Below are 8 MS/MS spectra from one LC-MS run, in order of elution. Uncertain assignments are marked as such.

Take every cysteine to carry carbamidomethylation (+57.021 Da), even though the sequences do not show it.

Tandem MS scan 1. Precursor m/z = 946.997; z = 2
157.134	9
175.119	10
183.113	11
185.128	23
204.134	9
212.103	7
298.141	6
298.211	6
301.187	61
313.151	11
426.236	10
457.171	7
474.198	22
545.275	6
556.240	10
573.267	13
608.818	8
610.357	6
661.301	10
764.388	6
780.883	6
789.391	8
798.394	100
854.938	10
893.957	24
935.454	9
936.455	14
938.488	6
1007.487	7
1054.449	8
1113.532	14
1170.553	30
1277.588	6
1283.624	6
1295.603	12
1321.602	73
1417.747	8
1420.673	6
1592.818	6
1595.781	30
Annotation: no ion series assigned
Peptide: unidentified
Observed mass: 1891.979 Da

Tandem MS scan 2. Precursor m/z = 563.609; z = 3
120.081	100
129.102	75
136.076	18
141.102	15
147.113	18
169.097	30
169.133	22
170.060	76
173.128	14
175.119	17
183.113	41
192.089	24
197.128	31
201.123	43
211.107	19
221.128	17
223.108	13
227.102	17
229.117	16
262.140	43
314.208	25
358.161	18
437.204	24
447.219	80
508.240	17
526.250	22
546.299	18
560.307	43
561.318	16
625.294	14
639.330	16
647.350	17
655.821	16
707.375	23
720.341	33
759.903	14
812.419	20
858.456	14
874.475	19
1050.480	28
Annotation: 262.14 = y2 +KD | 447.22 = y4 +GQ | 560.31 = y5 +L | 707.38 = y6 +F | 1050.48 = y10 | 229.12 = b2 +EV | 358.16 = b3 +E | 526.25 = b5 +PA | 639.33 = b6 +L | 211.11 = b2-18 | 437.20 = b4-18 | 508.24 = b5-18 | 201.12 = a2 | 141.10 = PA-28 internal | 169.10 = PA internal | 227.10 = EP internal | 120.08 = imm. F
Peptide: EVEPALGN[+0.9840]GNFLGQKD 0.90; else EVEPALGNGN[+0.9840]FLGQKD 0.05
PTMs: deamidation on N8; Share of listed intensity explained: 49%; Bonds covered: 8 of 15; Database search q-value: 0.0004; Observed mass: 1687.805 Da

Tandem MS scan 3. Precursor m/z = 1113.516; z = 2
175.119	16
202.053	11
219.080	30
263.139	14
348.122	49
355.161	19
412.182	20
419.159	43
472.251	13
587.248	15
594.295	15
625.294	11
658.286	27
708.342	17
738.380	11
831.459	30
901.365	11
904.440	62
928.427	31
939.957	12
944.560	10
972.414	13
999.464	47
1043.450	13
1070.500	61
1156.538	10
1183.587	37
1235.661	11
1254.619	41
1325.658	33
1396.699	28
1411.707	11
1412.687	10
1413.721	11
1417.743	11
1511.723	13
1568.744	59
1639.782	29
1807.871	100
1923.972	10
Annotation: no ion series assigned
Peptide: not identified
Observed mass: 2225.017 Da

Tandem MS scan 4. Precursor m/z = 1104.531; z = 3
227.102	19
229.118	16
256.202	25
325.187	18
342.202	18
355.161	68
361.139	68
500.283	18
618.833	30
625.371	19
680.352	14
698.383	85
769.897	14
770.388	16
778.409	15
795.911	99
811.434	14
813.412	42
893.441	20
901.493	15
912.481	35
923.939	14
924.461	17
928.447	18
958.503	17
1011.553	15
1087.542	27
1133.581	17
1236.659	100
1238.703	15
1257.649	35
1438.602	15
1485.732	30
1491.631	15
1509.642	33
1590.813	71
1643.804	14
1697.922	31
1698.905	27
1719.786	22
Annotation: 500.28 = y4 | 698.38 = y6 +PT | 813.41 = y7 +D | 912.48 = y8 +V | 1011.55 = y9 +V | 1236.66 = y11 +PQ | 618.83 = y11^2 | 1590.81 = y14 +PEQ | 795.91 = y14^2 | 1438.60 = b13 | 1509.64 = b14 +A | 1719.79 = b16 +PI | 1491.63 = b14-18 | 227.10 = PE internal | 229.12 = ID internal | 325.19 = PQV internal | 355.16 = PEQ internal
Peptide: SFESPELM[+15.9949]ATEAEAPIPEQPQVVDPTPIDR at M+2 0.85
PTMs: oxidation on M8; Share of listed intensity explained: 58%; Bonds covered: 9 of 29; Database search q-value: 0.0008; Observed mass: 3310.571 Da (M+2 peak)

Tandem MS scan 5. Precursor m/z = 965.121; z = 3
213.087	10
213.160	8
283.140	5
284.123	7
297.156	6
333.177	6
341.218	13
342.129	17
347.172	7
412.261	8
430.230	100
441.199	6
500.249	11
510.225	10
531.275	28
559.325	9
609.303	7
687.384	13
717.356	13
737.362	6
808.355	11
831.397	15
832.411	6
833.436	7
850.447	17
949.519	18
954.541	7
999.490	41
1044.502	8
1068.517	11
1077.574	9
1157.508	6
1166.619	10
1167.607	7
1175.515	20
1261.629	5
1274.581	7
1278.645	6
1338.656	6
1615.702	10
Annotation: 333.18 = y3 +GEK | 430.23 = y4 +P | 531.28 = y5 +T | 717.36 = y6 +W | 831.40 = y7 +N | 1175.52 = y10 +CP[+15.9949]A | 1274.58 = y11 +V | 1615.70 = y14 +PDE | 808.36 = y14^2 | 213.16 = b2 +VL | 341.22 = b3 +Q | 412.26 = b4 +A | 559.33 = b5 +F | 687.38 = b6 +Q | 850.45 = b7 +Y | 949.52 = b8 +V | 1077.57 = b9 +Q | 1278.65 = b11 +SN | 1157.51 = y10-18 | 1261.63 = b11-17 | 213.09 = PD internal | 284.12 = PGE internal | 342.13 = PDE internal | 347.17 = QAF internal | 441.20 = PDEV internal
Peptide: VLQAFQYVQSNPDEVCP[+15.9949]ANWTPGEK 0.40; else VLQAFQYVQSNP[+15.9949]DEVCPANWTPGEK 0.25
Observed mass: 2892.341 Da

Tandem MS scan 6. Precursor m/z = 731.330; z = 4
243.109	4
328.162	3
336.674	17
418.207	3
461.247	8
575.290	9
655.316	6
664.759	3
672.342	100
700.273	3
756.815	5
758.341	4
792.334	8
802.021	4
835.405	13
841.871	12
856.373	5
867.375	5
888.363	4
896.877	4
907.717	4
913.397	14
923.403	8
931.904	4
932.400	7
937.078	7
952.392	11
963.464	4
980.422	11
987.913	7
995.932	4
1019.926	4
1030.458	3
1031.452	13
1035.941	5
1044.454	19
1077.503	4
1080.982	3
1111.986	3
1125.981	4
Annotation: 461.25 = y5 | 575.29 = y6 +N | 672.34 = y7 +P | 336.67 = y7^2 | 835.41 = y8 +Y | 418.21 = y8^2 | 963.46 = y9 +Q | 1077.50 = y10 +N | 867.38 = y16^2 | 931.90 = y17^2 +E | 995.93 = y18^2 +Q | 1031.45 = y19^2 +A | 1080.98 = y20^2 +V | 655.32 = y7-17 | 328.16 = y7-17^2 | 243.11 = NQ internal | 932.40 = y17^2 isotope
Peptide: LAGNYDQVAQEAVDAVYNQYPNGATGR plus a calcium ion in place of two protons (+37.947 Da), site not determined 0.40
Observed mass: 2921.291 Da

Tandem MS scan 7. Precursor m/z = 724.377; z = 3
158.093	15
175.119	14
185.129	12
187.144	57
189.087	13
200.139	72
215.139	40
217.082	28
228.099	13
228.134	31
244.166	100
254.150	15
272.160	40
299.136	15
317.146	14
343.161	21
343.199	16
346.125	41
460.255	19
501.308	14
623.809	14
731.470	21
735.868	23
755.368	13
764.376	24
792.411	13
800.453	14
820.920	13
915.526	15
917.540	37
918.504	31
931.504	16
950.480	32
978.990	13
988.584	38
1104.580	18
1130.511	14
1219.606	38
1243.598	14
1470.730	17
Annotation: no ion series assigned
Peptide: not identified
Observed mass: 2170.109 Da

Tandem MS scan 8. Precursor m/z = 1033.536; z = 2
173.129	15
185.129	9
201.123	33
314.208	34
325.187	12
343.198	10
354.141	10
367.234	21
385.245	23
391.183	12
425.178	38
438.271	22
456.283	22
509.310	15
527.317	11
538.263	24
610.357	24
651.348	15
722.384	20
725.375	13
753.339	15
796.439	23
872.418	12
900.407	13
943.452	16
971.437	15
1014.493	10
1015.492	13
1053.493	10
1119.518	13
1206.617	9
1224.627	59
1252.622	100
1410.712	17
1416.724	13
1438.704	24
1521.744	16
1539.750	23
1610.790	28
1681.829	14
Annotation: 753.34 = y7 | 900.41 = y8 +F | 971.44 = y9 +A | 1252.62 = y12 +PLA | 1438.70 = y13 +W | 1539.75 = y14 +T | 1610.79 = y15 +A | 1681.83 = y16 +A | 201.12 = b2 +SL | 314.21 = b3 +L | 385.25 = b4 +A | 456.28 = b5 +A | 527.32 = b6 +A | 1521.74 = y14-18 | 367.23 = b4-18 | 438.27 = b5-18 | 509.31 = b6-18 | 610.36 = b7-18 | 796.44 = b8-18 | 173.13 = a2 | 185.13 = LA internal
Peptide: SLLAAATWPLAAFGEFTS[+27.9949]GK 0.50; else SLLAAATWPLAAFGEFT[+27.9949]SGK 0.30
Observed mass: 2065.057 Da

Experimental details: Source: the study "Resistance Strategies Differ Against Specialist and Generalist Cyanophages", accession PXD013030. Recorded for this sample: organism: Synechococcus; treatment: cyanophage infection. The digesting enzyme was trypsin. The peptide ions were fragmented by HCD; the mass spectrometer was Q Exactive.